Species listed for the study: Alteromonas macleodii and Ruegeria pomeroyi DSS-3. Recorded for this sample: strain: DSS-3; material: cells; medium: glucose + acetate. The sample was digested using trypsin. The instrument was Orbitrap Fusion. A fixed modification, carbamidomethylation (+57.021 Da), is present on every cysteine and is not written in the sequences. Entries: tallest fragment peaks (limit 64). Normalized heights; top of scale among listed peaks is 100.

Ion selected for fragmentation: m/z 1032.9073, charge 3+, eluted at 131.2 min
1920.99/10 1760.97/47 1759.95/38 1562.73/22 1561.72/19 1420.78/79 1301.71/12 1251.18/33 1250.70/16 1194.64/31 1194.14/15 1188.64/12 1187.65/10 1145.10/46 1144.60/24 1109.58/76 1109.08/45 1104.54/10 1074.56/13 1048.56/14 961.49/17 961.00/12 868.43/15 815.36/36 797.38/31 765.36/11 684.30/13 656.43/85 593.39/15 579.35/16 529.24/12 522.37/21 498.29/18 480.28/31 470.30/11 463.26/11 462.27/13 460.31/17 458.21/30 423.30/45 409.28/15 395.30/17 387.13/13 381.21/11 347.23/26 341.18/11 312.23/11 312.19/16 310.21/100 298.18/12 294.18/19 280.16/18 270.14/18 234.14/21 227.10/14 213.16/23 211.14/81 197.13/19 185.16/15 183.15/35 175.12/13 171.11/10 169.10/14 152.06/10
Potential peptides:
  VSTPLVIVAPSLCPEIPFKNYDPVLLSK (confidence 90%)
Modified residues: only the fixed ones | Molecular formula: C145H234N32O40S | Mass error: +0.6 ppm | Share of listed intensity explained: 59% | Protein match: Uncharacterized protein (SPO1226a, V5UZD1) | Protein's organism: Ruegeria pomeroyi | Neutral mass: 3095.700 Da | Residues whose order the peaks leave open: V1-L5, V6-I7, P10-C13, P14-I16, P17-K19, N20-D22, P23-V24, S27-K28
Peak assignments: 234.14 [y2], 347.23 [y3], 460.31 [y4], 656.43 [y6], 1048.56 [y9], 1420.78 [y12], 1759.95 [y15], 1109.08 [y19++], 1144.60 [y20++], 1194.14 [y21++], 498.29 [b5], 169.10 [b2-H2O], 270.14 [b3-H2O], 480.28 [b5-H2O], 579.35 [b6-H2O], 470.30 [a5], 280.16 [int PSL-H2O], 294.18 [int TPL-H2O], 298.18 [int PSL], 310.21 [int PLV], 312.19 [int TPL], 312.23 [int VIV], 387.13 [int CPE], 423.30 [int PLVI], 458.21 [int PSLC], 522.37 [int PLVIV], 684.30 [int PSLCPE], 765.36 [int PFKNYD], 1109.58 [y19++ isotope], 1145.10 [y20++ isotope], 1194.64 [y21++ isotope]